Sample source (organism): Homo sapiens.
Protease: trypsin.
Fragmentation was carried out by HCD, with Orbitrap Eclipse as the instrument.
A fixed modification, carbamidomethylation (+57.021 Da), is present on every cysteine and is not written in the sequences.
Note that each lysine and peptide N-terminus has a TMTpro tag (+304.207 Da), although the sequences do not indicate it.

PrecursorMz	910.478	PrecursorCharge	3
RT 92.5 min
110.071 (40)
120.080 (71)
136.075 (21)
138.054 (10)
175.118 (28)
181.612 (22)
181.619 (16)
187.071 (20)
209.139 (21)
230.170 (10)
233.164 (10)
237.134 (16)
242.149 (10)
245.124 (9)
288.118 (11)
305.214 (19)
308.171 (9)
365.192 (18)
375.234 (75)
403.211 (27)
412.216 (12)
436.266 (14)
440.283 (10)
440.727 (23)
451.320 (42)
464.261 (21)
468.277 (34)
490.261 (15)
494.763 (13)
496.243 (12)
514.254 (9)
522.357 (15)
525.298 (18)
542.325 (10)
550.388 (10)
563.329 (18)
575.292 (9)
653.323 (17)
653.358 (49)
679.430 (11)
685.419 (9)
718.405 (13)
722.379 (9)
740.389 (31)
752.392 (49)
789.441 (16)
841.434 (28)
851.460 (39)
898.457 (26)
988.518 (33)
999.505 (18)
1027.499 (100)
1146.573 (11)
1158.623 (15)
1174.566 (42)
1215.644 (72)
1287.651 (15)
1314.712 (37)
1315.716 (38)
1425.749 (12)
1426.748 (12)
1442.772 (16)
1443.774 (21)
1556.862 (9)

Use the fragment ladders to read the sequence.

With a charge of 3+, the precursor at m/z 910.478 amounts to 2728.412 Da as a neutral molecule.

y ions in order from the C-terminus, measured from water plus a proton (19.018):
y1 175.118: +156.100 = R
y3 375.234: +200.116 = possibly L/I + S, or T + V (order not shown)
y4 490.261: +115.027 = D
y5 653.323: +163.062 = Y
y6 752.392: +99.069 = V
y7 851.460: +99.068 = V
y8 988.518: +137.058 = H
y10 1158.623: +170.105 = possibly A + V, or G + L/I (order not shown)
y11 1215.644: +57.021 = G
y12 1314.712: +99.068 = V
y13 1442.772: +128.060 = Q
Taking the last y ion from MH+ leaves 1286.65 = unidentified residues

b series read N-terminus first; origin at a proton (1.007):
b1 468.277: +467.270 = Y with the terminal +304.21
b2 525.298: +57.021 = G
b3 653.358: +128.060 = Q
b4 740.389: +87.031 = S
b5 841.434: +101.045 = T
b6 898.457: +57.023 = G
b7 1027.499: +129.042 = E
b8 1174.566: +147.067 = F
b9 1287.651: +113.085 = L/I

These singly charged ions give only part of the sequence: YGQSTGEFLQVG<170.105>HVVYD<200.116>R. Leu and Ile weigh the same, so both are written L.

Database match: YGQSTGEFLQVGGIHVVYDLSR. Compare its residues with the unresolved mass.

170.105 = GI (calculated 170.106)
200.116 = LS (calculated 200.116)
Its calculated mass is 2728.415 Da, and the precursor gives 2728.412.

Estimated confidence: 0.99
Matched peaks:
* 1027.499 = b7
* 375.234 = y3
* 1215.644 = y11
* 120.080 = F immonium
* 752.392 = y6
* 653.358 = b3
* 1174.566 = b8
* 110.071 = H immonium
* 851.460 = y7
* 1315.716 = y12 isotope
* 1314.712 = y12
* 468.277 = b1
* 988.518 = y8
* 740.389 = b4
* 175.118 = y1
* 841.434 = b5
* 898.457 = b6
* 209.139 = int HV-CO
* 136.075 = Y immonium
* 1443.774 = y13 isotope
* 187.071 = int GE
* 305.214 = whole tag
* 999.505 = a7
* 525.298 = b2
* 365.192 = int GGIH
* 653.323 = y5
* 1442.772 = y13
* 237.134 = int HV
* 490.261 = y4
* 1158.623 = y10
* 1287.651 = b9
* 494.763 = y8++
* 1426.748 = y13-NH3 isotope
* 1425.749 = y13-NH3
* 1146.573 = a8
* 288.118 = int TGE
* 242.149 = int LQ
* 440.283 = a1
* 722.379 = b4-H2O
* 308.171 = int GIH
* 245.124 = y2-NH3